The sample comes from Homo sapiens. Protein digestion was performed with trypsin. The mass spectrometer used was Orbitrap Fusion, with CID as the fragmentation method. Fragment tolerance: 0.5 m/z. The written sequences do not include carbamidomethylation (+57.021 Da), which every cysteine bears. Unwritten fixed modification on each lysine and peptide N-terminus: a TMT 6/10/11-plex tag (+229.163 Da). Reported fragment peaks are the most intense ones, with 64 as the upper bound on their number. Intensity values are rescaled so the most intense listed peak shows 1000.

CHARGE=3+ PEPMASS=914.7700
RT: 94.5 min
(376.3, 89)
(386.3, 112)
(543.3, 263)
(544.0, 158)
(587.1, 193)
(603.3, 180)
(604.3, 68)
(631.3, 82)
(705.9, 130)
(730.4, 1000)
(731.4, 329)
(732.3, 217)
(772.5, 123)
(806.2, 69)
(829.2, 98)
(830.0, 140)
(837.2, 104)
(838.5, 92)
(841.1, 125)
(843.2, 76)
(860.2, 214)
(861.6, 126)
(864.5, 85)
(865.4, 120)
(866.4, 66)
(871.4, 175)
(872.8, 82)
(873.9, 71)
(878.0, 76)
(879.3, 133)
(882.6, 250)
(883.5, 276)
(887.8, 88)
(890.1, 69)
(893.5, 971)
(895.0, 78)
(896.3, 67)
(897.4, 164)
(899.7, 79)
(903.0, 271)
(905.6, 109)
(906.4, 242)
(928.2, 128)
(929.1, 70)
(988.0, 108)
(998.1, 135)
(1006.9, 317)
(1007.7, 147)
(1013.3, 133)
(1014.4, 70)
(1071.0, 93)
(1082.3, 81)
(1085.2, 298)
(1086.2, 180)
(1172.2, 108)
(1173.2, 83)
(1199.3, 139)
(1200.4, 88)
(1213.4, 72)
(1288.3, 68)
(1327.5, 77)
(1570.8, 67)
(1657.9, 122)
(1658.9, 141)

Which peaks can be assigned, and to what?
y8	860.2
y11 +PGA	1085.2
y11²⁺	543.3
y12 +S	1172.2
y12²⁺	587.1
y15²⁺ +QQD	772.5
y17²⁺ +SV	865.4
y19²⁺ +PW	1006.9
b3 +CQL	631.3
b4 +V	730.4
b6 +PW	1013.3
b8 +SV	1199.3
b9 +Q	1327.5
b11 +QD	1570.8
b12 +S	1657.9
b12²⁺	829.2
b13²⁺ +P	878.0
b14²⁺ +G	906.4
b17²⁺ +AQE	1071.0
y8-NH3	843.2
b7-H2O	1082.3
b14-H2O²⁺	897.4
y6 or a3	603.3
b4 13C	731.4
b6 13C	1014.4
y11 13C	1086.2
y12 13C	1173.2
b8 13C	1200.4
b12 13C	1658.9

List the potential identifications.
CQLVPWSVQQDSPGAQEGCGPGR
Probability correct: 0.99

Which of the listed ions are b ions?
b3, b4, b6, b8, b9, b11, b12, b13, b14 and b17.

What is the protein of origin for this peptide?
Thrombospondin type-1 domain-containing protein 7A (THSD7A, Q9UPZ6), residues 843 to 865.

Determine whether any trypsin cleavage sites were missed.
Zero missed sites.